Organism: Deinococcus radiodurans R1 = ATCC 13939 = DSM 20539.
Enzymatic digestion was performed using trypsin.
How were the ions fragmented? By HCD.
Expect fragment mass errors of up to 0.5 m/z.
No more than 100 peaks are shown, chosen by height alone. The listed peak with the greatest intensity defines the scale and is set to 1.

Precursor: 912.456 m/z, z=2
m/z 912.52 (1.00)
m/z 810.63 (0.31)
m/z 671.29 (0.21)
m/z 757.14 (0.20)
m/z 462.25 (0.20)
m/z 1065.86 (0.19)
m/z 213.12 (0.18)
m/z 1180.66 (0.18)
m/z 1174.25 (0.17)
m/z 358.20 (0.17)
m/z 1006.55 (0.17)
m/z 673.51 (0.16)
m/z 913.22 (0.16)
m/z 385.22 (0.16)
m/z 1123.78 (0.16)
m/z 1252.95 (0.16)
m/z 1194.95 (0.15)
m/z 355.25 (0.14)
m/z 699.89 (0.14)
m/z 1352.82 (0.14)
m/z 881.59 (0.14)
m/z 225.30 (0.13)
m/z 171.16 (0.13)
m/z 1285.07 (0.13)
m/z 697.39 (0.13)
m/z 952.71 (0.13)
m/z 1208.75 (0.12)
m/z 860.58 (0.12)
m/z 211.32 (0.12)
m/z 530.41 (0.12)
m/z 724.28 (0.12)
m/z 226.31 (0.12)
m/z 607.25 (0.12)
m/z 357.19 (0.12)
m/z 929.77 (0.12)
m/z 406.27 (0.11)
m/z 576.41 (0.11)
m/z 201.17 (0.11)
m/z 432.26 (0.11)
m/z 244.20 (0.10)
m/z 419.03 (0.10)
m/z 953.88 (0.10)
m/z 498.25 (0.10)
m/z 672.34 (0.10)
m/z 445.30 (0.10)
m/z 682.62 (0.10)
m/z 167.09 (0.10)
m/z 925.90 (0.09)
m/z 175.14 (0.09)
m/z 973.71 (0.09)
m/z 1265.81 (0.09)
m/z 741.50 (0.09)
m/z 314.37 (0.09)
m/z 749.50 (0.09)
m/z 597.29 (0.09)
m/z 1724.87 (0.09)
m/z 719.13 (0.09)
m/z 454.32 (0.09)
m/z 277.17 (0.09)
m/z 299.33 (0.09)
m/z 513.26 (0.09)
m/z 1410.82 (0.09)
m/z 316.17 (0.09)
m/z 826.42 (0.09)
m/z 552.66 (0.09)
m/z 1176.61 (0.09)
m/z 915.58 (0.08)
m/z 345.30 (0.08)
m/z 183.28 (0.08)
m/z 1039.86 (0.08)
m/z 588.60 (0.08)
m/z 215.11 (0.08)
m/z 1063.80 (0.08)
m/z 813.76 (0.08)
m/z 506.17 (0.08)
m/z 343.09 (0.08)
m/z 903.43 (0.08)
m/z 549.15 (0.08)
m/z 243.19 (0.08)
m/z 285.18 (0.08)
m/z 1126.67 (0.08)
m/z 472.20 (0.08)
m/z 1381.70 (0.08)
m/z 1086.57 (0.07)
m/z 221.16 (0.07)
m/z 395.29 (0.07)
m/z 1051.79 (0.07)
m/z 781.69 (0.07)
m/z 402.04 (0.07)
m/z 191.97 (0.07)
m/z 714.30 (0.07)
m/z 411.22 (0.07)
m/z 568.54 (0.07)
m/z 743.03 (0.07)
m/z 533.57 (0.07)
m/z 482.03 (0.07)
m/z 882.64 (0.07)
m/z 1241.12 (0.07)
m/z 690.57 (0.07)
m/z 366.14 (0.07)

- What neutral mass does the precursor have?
  Taking the proton mass 1.00728 off the m/z and then multiplying by 2 gives 1822.897 Da.

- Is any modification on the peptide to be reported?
  No, there is none to report.

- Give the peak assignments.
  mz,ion
175.14,y(1)
201.17,a(2)
211.32,b(2)-H2O
358.20,b(3)
454.32,b(4)-H2O
472.20,b(4)
533.57,y(10)^2
673.51,y(6)
741.50,b(7)-H2O
810.63,y(7)
881.59,y(8)
882.64,y(8) 13C
903.43,precursor-H2O^2
915.58,a(9)
952.71,y(9)
1065.86,y(10)
1194.95,y(11)
1208.75,b(12)
1265.81,y(12)
1352.82,y(13)

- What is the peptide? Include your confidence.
  DLENSAELAAHGWALAR
Confidence: confident
Could also be: none close

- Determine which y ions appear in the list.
  y1, y6, y7, y8, y9, y10, y11, y12 and y13.

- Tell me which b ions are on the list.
  b3, b4 and b12.

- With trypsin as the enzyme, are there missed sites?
  No, none.

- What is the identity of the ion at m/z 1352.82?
  That's y(13) at m/z 1352.82, in other words the last 13 residues (SAELAAHGWALAR), charge 1+.